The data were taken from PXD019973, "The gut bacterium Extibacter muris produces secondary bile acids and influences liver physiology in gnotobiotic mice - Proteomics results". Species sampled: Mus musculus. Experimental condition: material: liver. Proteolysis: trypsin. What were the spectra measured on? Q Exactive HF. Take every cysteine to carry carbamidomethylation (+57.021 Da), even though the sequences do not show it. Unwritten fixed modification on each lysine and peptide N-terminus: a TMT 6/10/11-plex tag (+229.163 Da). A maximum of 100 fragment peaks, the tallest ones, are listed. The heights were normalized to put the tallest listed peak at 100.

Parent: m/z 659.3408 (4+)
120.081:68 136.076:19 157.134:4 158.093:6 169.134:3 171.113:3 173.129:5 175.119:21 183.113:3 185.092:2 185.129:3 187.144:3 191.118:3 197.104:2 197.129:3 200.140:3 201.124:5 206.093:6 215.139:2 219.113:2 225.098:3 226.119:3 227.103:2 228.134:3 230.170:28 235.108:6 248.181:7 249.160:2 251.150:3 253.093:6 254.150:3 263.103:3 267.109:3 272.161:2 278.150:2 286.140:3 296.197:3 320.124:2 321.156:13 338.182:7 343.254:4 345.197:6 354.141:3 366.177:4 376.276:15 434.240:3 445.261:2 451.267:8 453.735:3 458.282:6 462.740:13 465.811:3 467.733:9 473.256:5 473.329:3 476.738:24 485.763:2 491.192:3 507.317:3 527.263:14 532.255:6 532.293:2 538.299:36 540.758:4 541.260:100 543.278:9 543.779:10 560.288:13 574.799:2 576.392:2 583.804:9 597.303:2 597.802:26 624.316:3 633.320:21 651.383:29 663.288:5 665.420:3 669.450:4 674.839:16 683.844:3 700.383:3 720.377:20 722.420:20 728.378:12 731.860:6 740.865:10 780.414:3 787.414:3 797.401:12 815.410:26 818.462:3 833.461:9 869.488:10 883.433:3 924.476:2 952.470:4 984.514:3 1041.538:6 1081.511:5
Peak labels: 175.119 (y1 +R), 338.182 (y2 +Y), 451.267 (y3 +L), 538.299 (y4 +S), 651.383 (y5 +I), 722.420 (y6 +A), 869.488 (y7 +F), 984.514 (y8 +D), 1041.538 (y9 +G), 345.197 (b1 +D), 473.256 (b2 +Q), 560.288 (b3 +S), 728.378 (b5 +PA), 815.410 (b6 +S), 952.470 (b7 +H), 476.738 (b7 2+), 1081.511 (b8 +E), 541.260 (b8 2+), 597.802 (b9 2+ +I), 633.320 (b10 2+ +A), 683.844 (b11 2+ +T), 740.865 (b12 2+ +N), 797.401 (b13 2+ +L), 883.433 (b15 2+ +GD), 158.093 (y1-NH3), 321.156 (y2-NH3), 434.240 (y3-NH3), 467.733 (b7-H2O 2+), 532.255 (b8-H2O 2+), 624.316 (b10-H2O 2+), 674.839 (b11-H2O 2+), 731.860 (b12-H2O 2+), 445.261 (a2), 532.293 (a3), 700.383 (a5), 787.414 (a6), 924.476 (a7), 157.134 (int IA-CO), 171.113 (int LG), 173.129 (int IS-CO), 183.113 (int IS-H2O), 185.092 (int SP), 185.129 (int IA), 191.118 (int FA-CO), 197.104 (int SH-CO), 200.140 (int NL-CO), 201.124 (int IS), 219.113 (int FA), 225.098 (int SH), 228.134 (int NL), 235.108 (int DF-CO), 254.150 (int AIS-H2O), 263.103 (int DF), 267.109 (int HE), 272.161 (int AIS), 286.140 (int LGD), 320.124 (int GDF), 354.141 (int SHE), 120.081 (Imm-F), 136.076 (Imm-Y), 230.170 (tag ion)
Top hit: DQSPASHEIATNLGDFAISLYR (99%)
Modified residues: only the fixed ones
Mass error: +2.0 ppm
Observed mass: 2633.334 Da